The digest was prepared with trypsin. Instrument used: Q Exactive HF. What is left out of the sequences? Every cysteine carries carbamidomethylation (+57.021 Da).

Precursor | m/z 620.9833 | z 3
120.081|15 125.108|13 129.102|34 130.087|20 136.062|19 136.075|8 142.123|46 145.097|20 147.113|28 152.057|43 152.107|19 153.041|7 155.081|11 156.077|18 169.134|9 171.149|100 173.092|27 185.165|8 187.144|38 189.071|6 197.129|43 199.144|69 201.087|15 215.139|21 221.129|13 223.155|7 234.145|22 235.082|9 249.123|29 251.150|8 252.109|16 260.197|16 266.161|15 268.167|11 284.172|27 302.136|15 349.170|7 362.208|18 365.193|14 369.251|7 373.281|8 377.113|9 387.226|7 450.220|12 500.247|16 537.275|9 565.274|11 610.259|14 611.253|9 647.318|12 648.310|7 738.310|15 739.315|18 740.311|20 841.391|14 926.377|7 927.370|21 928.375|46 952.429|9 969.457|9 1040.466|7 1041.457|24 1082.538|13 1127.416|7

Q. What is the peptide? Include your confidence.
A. {"LTAEINHLQGHFSEHK": 0.99}

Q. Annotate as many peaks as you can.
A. 120.081: immonium F, 129.102: y1-H2O, 130.087: y1-NH3, 147.113: y1, 187.144: a2, 197.129: b2-H2O, 215.139: b2, 266.161: y2-H2O, 268.167: b3-H2O, 284.172: y2, 302.136: TAE internal, 365.193: INH internal, 500.247: y4, 647.318: y5, 841.391: y7, 952.429: y8-NH3, 969.457: y8, 1082.538: y9

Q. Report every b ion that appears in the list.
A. b2.

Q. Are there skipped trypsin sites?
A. Zero.

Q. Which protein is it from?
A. Small ribosomal subunit protein uS15 (rpsO, B4F2C2, Proteus mirabilis), residues 32 to 47.

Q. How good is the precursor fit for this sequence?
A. The calculated m/z equals 620.9832; accordingly, the error equals +0.1 ppm.